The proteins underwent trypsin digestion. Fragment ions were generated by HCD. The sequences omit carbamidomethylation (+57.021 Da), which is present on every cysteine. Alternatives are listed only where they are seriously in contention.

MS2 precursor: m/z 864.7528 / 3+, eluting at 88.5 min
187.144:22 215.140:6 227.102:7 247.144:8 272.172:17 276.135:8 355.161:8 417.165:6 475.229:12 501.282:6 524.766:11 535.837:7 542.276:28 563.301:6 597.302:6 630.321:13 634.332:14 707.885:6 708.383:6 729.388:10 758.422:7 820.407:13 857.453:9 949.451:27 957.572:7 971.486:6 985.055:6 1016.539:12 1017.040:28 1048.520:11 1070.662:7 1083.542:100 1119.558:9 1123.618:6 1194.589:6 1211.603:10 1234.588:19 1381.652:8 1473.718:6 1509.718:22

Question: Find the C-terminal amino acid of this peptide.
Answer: Arginine, i.e. R.

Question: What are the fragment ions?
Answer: 272.172 is y2, 501.282 is y4, 630.321 is y5, 729.388 is y6, 857.453 is y7, 1083.542 is y9, 542.276 is y9++, 1211.603 is y10, 563.301 is b6, 634.332 is b7, 820.407 is b8, 949.451 is b9, 475.229 is b9++, 1048.520 is b10, 524.766 is b10++, 1119.558 is b11, 1234.588 is b12, 1381.652 is b13, 1509.718 is b14, 1194.589 is y10-NH3, 597.302 is y10-H2O++, 227.102 is internal-PE, 276.135 is internal-FQ, 355.161 is internal-QPE

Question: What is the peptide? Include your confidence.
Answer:
  HSPLGAAWEVADFQPEQVETQPR - 99%

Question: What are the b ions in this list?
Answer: b6, b7, b8, b9, b10, b11, b12, b13 and b14.

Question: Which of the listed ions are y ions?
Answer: y2, y4, y5, y6, y7, y9 and y10.